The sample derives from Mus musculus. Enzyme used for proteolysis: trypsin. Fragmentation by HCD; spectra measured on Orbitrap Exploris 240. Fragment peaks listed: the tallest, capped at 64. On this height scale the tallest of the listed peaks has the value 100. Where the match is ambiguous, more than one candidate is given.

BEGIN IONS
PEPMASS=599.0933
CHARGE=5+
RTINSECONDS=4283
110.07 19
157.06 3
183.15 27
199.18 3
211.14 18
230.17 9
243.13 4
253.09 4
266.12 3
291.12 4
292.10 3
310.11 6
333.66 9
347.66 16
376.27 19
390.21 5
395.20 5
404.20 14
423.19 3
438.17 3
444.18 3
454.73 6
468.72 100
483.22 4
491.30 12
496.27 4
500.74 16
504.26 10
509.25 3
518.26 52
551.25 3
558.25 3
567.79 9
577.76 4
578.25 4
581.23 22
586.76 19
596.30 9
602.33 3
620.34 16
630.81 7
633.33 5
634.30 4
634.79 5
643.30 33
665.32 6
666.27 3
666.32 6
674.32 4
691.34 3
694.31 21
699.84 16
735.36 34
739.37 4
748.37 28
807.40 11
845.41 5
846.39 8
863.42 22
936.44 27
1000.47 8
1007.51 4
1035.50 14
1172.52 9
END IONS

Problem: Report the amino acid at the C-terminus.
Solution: Lysine [K].

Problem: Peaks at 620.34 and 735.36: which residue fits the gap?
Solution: Subtraction gives 115.02, which matches the residue mass of aspartate (D) (115.03).

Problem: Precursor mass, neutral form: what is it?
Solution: A neutral mass of 2990.430 Da follows from (m/z − 1.00728) × 5.

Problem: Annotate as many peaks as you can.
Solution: {"376.27": "y1 +K[TMT6plex]", "491.30": "y2 +D", "620.34": "y3 +E", "735.36": "y4 +D", "863.42": "y5 +Q", "1000.47": "y6 +H", "500.74": "y6^2+", "558.25": "y7^2+ +D", "1172.52": "y8 +G", "586.76": "y8^2+", "643.30": "y9^2+ +I", "699.84": "y10^2+ +L", "748.37": "y11^2+ +P", "444.18": "b4", "581.23": "b5 +H", "291.12": "b5^2+", "694.31": "b6 +I", "347.66": "b6^2+", "807.40": "b7 +I", "404.20": "b7^2+", "936.44": "b8 +E", "468.72": "b8^2+", "1035.50": "b9 +V", "518.26": "b9^2+", "567.79": "b10^2+ +V", "596.30": "b11^2+ +G", "602.33": "y3-18", "845.41": "y5-18", "846.39": "y5-17", "577.76": "y8-18^2+", "578.25": "y8-17^2+", "634.30": "y9-18^2+", "634.79": "y9-17^2+", "691.34": "y10-17^2+", "739.37": "y11-18^2+", "395.20": "b7-18^2+", "509.25": "b9-18^2+", "630.81": "b12-18^2+", "674.32": "b13-18^2+", "666.32": "a6", "1007.51": "a9", "183.15": "internal-PL-28", "211.14": "internal-PL", "243.13": "internal-IE", "253.09": "internal-DH", "266.12": "internal-HQ", "310.11": "internal-GDH", "423.19": "internal-IGDH", "438.17": "internal-GDHQ", "496.27": "internal-PLIGD", "633.33": "internal-PLIGDH", "110.07": "immonium H", "230.17": "tag ion"}

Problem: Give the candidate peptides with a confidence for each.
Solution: DGRDHIIEVVGSSMPLIGDHQDEDK[TMT6plex]
Reliability: 99%

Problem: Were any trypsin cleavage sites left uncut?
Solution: It contains 1, located after R3.

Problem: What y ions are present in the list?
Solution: y1, y2, y3, y4, y5, y6, y7, y8, y9, y10 and y11.

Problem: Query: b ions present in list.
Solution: b4, b5, b6, b7, b8, b9, b10 and b11.